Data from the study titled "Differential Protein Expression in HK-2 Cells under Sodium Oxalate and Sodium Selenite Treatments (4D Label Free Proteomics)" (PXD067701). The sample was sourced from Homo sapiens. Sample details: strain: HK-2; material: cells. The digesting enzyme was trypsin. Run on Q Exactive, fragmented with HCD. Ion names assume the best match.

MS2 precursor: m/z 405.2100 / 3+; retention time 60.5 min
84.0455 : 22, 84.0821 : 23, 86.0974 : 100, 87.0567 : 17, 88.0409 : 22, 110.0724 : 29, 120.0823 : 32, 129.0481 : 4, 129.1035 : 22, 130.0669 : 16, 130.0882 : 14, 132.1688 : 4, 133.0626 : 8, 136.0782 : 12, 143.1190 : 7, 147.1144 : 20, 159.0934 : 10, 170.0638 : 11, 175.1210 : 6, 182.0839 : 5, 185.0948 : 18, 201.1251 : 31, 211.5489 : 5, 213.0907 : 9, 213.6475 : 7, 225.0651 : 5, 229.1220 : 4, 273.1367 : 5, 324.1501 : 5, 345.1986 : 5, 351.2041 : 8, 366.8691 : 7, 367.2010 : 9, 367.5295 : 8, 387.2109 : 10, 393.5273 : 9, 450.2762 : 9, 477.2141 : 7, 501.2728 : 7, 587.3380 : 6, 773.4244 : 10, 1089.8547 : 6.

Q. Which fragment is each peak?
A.
147.1144	y(1)
351.2041	y(3)
450.2762	y(4)
587.3380	y(5)
773.4244	y(6)
387.2109	y(6)(2+)
501.2728	y(8)(2+)
366.8691	y(9)(3+)
213.0907	b(2)
129.1035	y(1)-18
130.0882	y(1)-17
88.0409	a(1)
185.0948	a(2)
201.1251	internal DI-28
229.1220	internal DI
324.1501	internal WH
84.0821	K-17 immonium
86.0974	L/I immonium
110.0724	H immonium
120.0823	F immonium
159.0934	W immonium
367.2010	y(9)(3+) 13C

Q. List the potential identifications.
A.
- DPDIWHVGFK | 0.99